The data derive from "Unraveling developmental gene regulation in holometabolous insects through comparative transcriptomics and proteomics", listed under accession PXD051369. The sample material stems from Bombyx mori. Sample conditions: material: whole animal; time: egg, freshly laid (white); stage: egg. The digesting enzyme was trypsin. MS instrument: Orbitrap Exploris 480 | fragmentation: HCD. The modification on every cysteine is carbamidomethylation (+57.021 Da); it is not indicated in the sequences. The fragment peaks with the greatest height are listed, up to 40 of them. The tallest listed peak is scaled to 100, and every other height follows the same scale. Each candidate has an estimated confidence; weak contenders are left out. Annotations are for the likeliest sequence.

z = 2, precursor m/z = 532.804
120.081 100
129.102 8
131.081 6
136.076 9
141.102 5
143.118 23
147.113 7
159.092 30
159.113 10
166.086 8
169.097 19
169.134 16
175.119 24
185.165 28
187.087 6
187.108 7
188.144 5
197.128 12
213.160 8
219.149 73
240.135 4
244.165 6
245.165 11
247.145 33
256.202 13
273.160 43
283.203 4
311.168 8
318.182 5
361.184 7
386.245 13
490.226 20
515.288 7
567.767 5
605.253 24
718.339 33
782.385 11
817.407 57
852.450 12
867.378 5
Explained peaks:
* 120.081 = imm. F
* 129.102 = y1-H2O
* 147.113 = y1
* 185.165 = a2
* 213.160 = b2
* 852.450 = y7
Possible sequences:
- VIFTEQTVK (prob. 0.90)
Modified residues: none
Monoisotopic mass: 1063.5914 Da
Backbone bonds with an ion: 2 of 8
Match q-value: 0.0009
Neutral mass: 1063.593 Da
Order not fixed by the main ion series: V1-I2, F3-V8
Likely interfering peptide: FVVLDEADR/2 at m/z 532.27, with y1 175.119, b2 247.145, y3 361.184, y4 490.226, y5 605.253, y6 718.339, y7 817.407